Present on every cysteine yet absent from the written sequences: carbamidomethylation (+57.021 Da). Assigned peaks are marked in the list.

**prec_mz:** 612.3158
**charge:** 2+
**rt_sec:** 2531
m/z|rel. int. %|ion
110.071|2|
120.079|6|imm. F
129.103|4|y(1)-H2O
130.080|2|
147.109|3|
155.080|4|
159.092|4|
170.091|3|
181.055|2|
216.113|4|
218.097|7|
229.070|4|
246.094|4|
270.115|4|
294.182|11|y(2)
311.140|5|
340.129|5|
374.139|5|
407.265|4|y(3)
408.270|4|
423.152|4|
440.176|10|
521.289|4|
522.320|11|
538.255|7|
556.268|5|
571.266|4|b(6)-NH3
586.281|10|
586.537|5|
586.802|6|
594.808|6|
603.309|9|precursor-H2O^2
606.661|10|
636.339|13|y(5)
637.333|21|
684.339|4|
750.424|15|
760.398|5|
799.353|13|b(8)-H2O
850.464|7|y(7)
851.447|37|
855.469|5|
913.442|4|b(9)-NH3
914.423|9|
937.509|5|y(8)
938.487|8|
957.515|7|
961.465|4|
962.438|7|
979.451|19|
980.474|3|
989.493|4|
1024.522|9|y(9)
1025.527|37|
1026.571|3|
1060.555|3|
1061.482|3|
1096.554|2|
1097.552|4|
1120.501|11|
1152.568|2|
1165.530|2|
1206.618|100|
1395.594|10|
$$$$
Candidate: QASSTLDNLFK
Match confidence: very high
Next best: -
PTMs: none
Elemental formula: C53H86N14O19
Monoisotopic mass: 1222.6194 Da
Error: -1.9 ppm
Explained intensity: 16%
Backbone bonds with an ion: 6 of 10
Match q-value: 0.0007
Precursor neutral mass: 1222.617 Da

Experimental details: Enzymatic digestion was performed using trypsin.